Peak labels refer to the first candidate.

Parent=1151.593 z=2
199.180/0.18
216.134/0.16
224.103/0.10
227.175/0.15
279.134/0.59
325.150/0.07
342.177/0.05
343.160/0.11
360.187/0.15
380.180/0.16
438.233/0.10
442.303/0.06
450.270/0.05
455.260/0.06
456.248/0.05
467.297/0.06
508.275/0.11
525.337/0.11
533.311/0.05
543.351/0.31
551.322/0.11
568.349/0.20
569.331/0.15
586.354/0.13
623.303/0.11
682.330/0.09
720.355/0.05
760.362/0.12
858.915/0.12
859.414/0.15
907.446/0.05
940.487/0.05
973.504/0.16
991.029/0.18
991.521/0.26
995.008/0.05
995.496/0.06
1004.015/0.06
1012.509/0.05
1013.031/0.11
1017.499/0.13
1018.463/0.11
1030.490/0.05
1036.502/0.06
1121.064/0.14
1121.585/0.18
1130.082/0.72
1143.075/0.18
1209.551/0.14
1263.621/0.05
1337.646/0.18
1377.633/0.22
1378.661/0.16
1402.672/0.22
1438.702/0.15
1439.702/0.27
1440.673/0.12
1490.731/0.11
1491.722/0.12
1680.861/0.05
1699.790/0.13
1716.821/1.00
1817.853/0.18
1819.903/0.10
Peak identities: y2 +PY (279.134), y3 +T (380.180), y4 +K (508.275), y5 +D (623.303), y6 +H (760.362), y7 +F (907.446), y10 +LDQ (1263.621), y11 +N (1377.633), y12 +L (1490.731), y14 +PE (1716.821), y14 2+ (858.915), y15 +T (1817.853), y16 2+ +K (973.504), b5 (586.354), b17 2+ (1012.509), y8-NH3 (1018.463), y14-NH3 (1699.790), b4-H2O (467.297), b5-H2O (568.349), b5-NH3 (569.331), b17-NH3 2+ (1004.015), prec-NH3 2+ (1143.075), internal-SK (216.134), internal-NLD (343.160), internal-KTPE (456.248), y14 2+ isotope (859.414), y12 isotope (1491.722)
Top candidate: [+43.0058]-LLSKTPELNLDQFHDKTPY 99%
Formula: C104H160N26O33
Calculated monoisotopic mass: 2301.1641 Da
Backbone bonds with an ion: 12 of 18
Protein match: Calnexin (CANX, P27824)
Location: 167-185
Species: Homo sapiens
Measured neutral mass: 2301.171 Da

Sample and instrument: Origin (species): Homo sapiens. Sample details: strain: LoVo. The fragments were produced by HCD.